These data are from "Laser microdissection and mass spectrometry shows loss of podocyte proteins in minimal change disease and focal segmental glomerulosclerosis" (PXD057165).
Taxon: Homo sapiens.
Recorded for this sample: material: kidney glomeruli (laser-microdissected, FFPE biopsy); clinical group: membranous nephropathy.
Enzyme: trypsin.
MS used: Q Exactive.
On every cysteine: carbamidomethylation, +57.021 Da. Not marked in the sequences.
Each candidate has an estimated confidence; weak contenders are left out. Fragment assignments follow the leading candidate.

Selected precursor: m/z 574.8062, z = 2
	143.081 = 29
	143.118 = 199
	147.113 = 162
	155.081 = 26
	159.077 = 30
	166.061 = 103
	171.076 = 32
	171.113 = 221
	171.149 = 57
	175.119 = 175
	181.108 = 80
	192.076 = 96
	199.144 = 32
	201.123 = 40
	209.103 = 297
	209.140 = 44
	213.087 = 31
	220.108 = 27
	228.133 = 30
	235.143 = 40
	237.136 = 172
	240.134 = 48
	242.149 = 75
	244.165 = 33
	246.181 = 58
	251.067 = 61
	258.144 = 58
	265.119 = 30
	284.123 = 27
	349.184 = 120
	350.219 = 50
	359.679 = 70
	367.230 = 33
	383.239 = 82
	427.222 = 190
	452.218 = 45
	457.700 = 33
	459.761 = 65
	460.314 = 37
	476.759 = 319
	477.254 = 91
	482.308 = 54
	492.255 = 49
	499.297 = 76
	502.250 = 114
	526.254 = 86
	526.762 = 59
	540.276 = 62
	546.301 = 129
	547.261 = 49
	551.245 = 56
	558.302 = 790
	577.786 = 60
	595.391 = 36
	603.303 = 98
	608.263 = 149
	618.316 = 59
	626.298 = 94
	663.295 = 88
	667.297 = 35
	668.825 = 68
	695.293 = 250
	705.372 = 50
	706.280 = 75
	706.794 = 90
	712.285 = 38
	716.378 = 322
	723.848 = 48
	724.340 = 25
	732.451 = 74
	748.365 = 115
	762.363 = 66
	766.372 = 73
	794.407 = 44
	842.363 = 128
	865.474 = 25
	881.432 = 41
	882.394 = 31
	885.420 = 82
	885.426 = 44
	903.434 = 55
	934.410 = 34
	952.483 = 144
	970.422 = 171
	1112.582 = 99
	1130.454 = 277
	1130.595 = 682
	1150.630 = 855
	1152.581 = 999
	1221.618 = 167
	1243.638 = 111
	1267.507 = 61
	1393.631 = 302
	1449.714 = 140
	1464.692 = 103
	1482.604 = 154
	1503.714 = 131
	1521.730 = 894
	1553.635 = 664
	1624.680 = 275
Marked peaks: 147.113 (y1); 748.365 (b7-H2O); 383.239 (y3); 885.420 (b8-H2O); 732.451 (y6); 766.372 (b7); 459.761 (y8(2+)); 246.181 (y2); 903.434 (b8); 482.308 (y4); 452.218 (b8(2+)); 595.391 (y5); 667.297 (b6); 213.087 (b2-H2O)
Proposed sequence: ETGEHLVHVK
Assignment confidence: very likely, 90%
Chemical formula: C50H81N15O16 | Share of listed intensity explained: 7% | Bond coverage: 7 of 9 | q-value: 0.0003 | Protein: Filamin-A (FLNA, P21333) | Position in protein: 2015-2024 | Neutral mass: 1147.598 Da | Stretches of unproven order: E1-T2, G3-E4